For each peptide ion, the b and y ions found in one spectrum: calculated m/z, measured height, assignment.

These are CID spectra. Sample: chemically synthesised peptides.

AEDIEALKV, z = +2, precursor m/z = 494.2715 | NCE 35
Masse 201.087 Int. 26 = b2
Masse 246.181 Int. 40 = y2
Masse 316.114 Int. 15 = b3
Masse 359.265 Int. 9 = y3
Masse 394.232 Int. 2 = y7++
Masse 429.198 Int. 18 = b4
Masse 430.302 Int. 18 = y4
Masse 435.732 Int. 59 = b8++
Masse 458.753 Int. 7 = y8++
Masse 558.241 Int. 21 = b5
Masse 559.345 Int. 30 = y5
Masse 629.278 Int. 13 = b6
Masse 672.429 Int. 13 = y6
Masse 742.362 Int. 100 = b7
Masse 787.456 Int. 68 = y7
Masse 870.457 Int. 44 = b8
Masse 916.499 Int. 1 = y8

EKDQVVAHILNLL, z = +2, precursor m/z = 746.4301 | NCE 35
Masse 245.186 Int. 3 = y2
Masse 258.145 Int. 2 = b2
Masse 350.187 Int. 1 = b6++
Masse 359.229 Int. 5 = y3
Masse 373.172 Int. 5 = b3
Masse 446.784 Int. 2 = y8++
Masse 454.235 Int. 6 = b8++
Masse 472.313 Int. 4 = y4
Masse 496.319 Int. 2 = y9++
Masse 501.230 Int. 3 = b4
Masse 560.348 Int. 4 = y10++
Masse 567.319 Int. 8 = b10++
Masse 585.397 Int. 8 = y5
Masse 600.299 Int. 14 = b5
Masse 617.861 Int. 5 = y11++
Masse 624.341 Int. 53 = b11++
Masse 680.883 Int. 100 = b12++
Masse 681.909 Int. 60 = y12++
Masse 699.367 Int. 15 = b6
Masse 722.456 Int. 24 = y6
Masse 770.404 Int. 8 = b7
Masse 793.493 Int. 25 = y7
Masse 892.561 Int. 19 = y8
Masse 907.463 Int. 11 = b8
Masse 991.630 Int. 9 = y9
Masse 1020.547 Int. 14 = b9
Masse 1119.688 Int. 7 = y10
Masse 1133.631 Int. 30 = b10
Masse 1234.715 Int. 10 = y11
Masse 1247.674 Int. 4 = b11

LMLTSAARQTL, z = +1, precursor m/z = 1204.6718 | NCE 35
Masse 617.333 Int. 1 = b6
Masse 659.383 Int. 4 = y6
Masse 688.370 Int. 1 = b7
Masse 746.416 Int. 2 = y7
Masse 847.463 Int. 18 = y8
Masse 960.547 Int. 79 = y9
Masse 972.530 Int. 3 = b9
Masse 1073.577 Int. 100 = b10
Masse 1091.588 Int. 26 = y10

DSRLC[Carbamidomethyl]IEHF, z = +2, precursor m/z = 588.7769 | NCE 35
Masse 303.145 Int. 16 = y2
Masse 359.167 Int. 3 = b3
Masse 432.188 Int. 4 = y3
Masse 437.708 Int. 1 = b7++
Masse 472.251 Int. 2 = b4
Masse 506.237 Int. 83 = b8++
Masse 531.263 Int. 100 = y8++
Masse 545.272 Int. 3 = y4
Masse 632.282 Int. 5 = b5
Masse 705.302 Int. 3 = y5
Masse 745.366 Int. 14 = b6
Masse 818.387 Int. 3 = y6
Masse 874.409 Int. 61 = b7
Masse 1011.468 Int. 3 = b8

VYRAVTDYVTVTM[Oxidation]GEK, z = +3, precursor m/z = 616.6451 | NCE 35
Masse 263.139 Int. 2 = b2
Masse 276.155 Int. 2 = y2
Masse 333.177 Int. 10 = y3
Masse 340.668 Int. 4 = y6++
Masse 345.700 Int. 4 = b6++
Masse 391.192 Int. 26 = y7++
Masse 403.214 Int. 5 = b7++
Masse 419.240 Int. 2 = b3
Masse 440.726 Int. 13 = y8++
Masse 480.212 Int. 18 = y4
Masse 484.745 Int. 31 = b8++
Masse 490.277 Int. 1 = b4
Masse 522.258 Int. 5 = y9++
Masse 534.280 Int. 59 = b9++
Masse 579.771 Int. 4 = y10++
Masse 581.260 Int. 69 = y5
Masse 584.803 Int. 35 = b10++
Masse 589.346 Int. 15 = b5
Masse 630.295 Int. 2 = y11++
Masse 634.338 Int. 11 = b11++
Masse 679.829 Int. 2 = y12++
Masse 680.328 Int. 32 = y6
Masse 684.862 Int. 18 = b12++
Masse 690.393 Int. 8 = b6
Masse 715.348 Int. 2 = y13++
Masse 758.379 Int. 12 = b13++
Masse 781.376 Int. 100 = y7
Masse 786.890 Int. 5 = b14++
Masse 793.398 Int. 4 = y14++
Masse 805.420 Int. 12 = b7
Masse 851.411 Int. 37 = b15++
Masse 874.930 Int. 7 = y15++
Masse 880.444 Int. 13 = y8
Masse 968.484 Int. 28 = b8
Masse 1043.508 Int. 1 = y9
Masse 1067.552 Int. 15 = b9
Masse 1168.600 Int. 2 = b10

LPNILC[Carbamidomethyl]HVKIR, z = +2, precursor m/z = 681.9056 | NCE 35
Masse 211.144 Int. 2 = b2
Masse 288.203 Int. 5 = y2
Masse 325.187 Int. 15 = b3
Masse 406.732 Int. 2 = y6++
Masse 416.298 Int. 13 = y3
Masse 438.271 Int. 13 = b4
Masse 463.274 Int. 4 = y7++
Masse 515.366 Int. 8 = y4
Masse 519.816 Int. 10 = y8++
Masse 538.308 Int. 2 = b9++
Masse 551.355 Int. 7 = b5
Masse 576.837 Int. 20 = y9++
Masse 594.850 Int. 2 = b10++
Masse 625.364 Int. 100 = y10++
Masse 652.425 Int. 21 = y5
Masse 711.386 Int. 3 = b6
Masse 812.456 Int. 38 = y6
Masse 848.445 Int. 5 = b7
Masse 925.540 Int. 45 = y7
Masse 947.513 Int. 9 = b8
Masse 1038.624 Int. 11 = y8
Masse 1075.608 Int. 3 = b9
Masse 1152.667 Int. 10 = y9
Masse 1188.692 Int. 7 = b10
Masse 1249.720 Int. 1 = y10

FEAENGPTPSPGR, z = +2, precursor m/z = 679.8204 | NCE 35
Masse 232.140 Int. 1 = y2
Masse 277.118 Int. 15 = b2
Masse 329.193 Int. 44 = y3
Masse 348.155 Int. 9 = b3
Masse 416.225 Int. 6 = y4
Masse 441.725 Int. 2 = y9++
Masse 477.198 Int. 10 = b4
Masse 513.278 Int. 100 = y5
Masse 541.765 Int. 26 = y11++
Masse 591.241 Int. 11 = b5
Masse 606.286 Int. 3 = y12++
Masse 614.326 Int. 5 = y6
Masse 648.262 Int. 9 = b6
Masse 711.378 Int. 50 = y7
Masse 768.400 Int. 49 = y8
Masse 846.363 Int. 22 = b8
Masse 882.443 Int. 39 = y9
Masse 1011.485 Int. 15 = y10
Masse 1030.448 Int. 22 = b10
Masse 1082.522 Int. 26 = y11
Masse 1184.522 Int. 3 = b12

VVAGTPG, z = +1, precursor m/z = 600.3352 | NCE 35
Masse 173.092 Int. 1 = y2
Masse 274.140 Int. 1 = y3
Masse 331.161 Int. 2 = y4
Masse 402.198 Int. 4 = y5
Masse 428.250 Int. 100 = b5

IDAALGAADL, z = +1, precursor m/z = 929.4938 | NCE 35
Masse 371.193 Int. 5 = b4
Masse 446.225 Int. 5 = y5
Masse 484.277 Int. 9 = b5
Masse 541.298 Int. 8 = b6
Masse 559.309 Int. 16 = y6
Masse 612.335 Int. 28 = b7
Masse 630.346 Int. 5 = y7
Masse 683.372 Int. 50 = b8
Masse 701.383 Int. 10 = y8
Masse 798.399 Int. 100 = b9
Masse 816.410 Int. 16 = y9

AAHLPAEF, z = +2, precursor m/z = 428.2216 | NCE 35
Masse 166.086 Int. 49 = y1
Masse 280.140 Int. 1 = b3
Masse 281.161 Int. 2 = b6++
Masse 295.129 Int. 4 = y2
Masse 345.682 Int. 20 = b7++
Masse 366.166 Int. 1 = y3
Masse 393.224 Int. 9 = b4
Masse 463.219 Int. 4 = y4
Masse 490.277 Int. 1 = b5
Masse 561.314 Int. 15 = b6
Masse 690.357 Int. 100 = b7

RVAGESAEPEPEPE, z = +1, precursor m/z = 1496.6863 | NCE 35
Masse 471.209 Int. 1 = y4
Masse 513.278 Int. 12 = b5
Masse 600.310 Int. 4 = b6
Masse 671.347 Int. 8 = b7
Masse 697.304 Int. 2 = y6
Masse 800.390 Int. 68 = b8
Masse 897.384 Int. 6 = y8
Masse 1026.485 Int. 86 = b10
Masse 1123.538 Int. 5 = b11
Masse 1252.580 Int. 100 = b12
Masse 1349.633 Int. 4 = b13

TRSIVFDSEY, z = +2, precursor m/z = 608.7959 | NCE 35
Masse 182.081 Int. 15 = y1
Masse 258.156 Int. 4 = b2
Masse 311.124 Int. 7 = y2
Masse 345.188 Int. 1 = b3
Masse 398.156 Int. 12 = y3
Masse 410.222 Int. 3 = b7++
Masse 453.738 Int. 7 = b8++
Masse 458.272 Int. 25 = b4
Masse 513.183 Int. 20 = y4
Masse 518.259 Int. 52 = b9++
Masse 557.341 Int. 100 = b5
Masse 558.272 Int. 20 = y9++
Masse 660.251 Int. 52 = y5
Masse 704.409 Int. 60 = b6
Masse 759.320 Int. 15 = y6
Masse 819.436 Int. 46 = b7
Masse 906.468 Int. 27 = b8
Masse 959.436 Int. 5 = y8
Masse 1035.510 Int. 90 = b9

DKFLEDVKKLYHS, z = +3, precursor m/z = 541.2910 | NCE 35
Masse 203.590 Int. 3 = y3++
Masse 243.109 Int. 3 = y2
Masse 244.129 Int. 5 = b2
Masse 324.179 Int. 2 = y5++
Masse 374.679 Int. 2 = b6++
Masse 388.227 Int. 5 = y6++
Masse 391.198 Int. 6 = b3
Masse 406.172 Int. 3 = y3
Masse 424.213 Int. 3 = b7++
Masse 437.761 Int. 48 = y7++
Masse 488.261 Int. 15 = b8++
Masse 495.274 Int. 15 = y8++
Masse 504.282 Int. 6 = b4
Masse 519.256 Int. 9 = y4
Masse 559.796 Int. 3 = y9++
Masse 608.850 Int. 3 = b10++
Masse 616.338 Int. 26 = y10++
Masse 633.324 Int. 6 = b5
Masse 647.351 Int. 15 = y5
Masse 690.382 Int. 100 = b11++
Masse 748.351 Int. 28 = b6
Masse 758.912 Int. 8 = b12++
Masse 775.446 Int. 3 = y6
Masse 847.420 Int. 5 = b7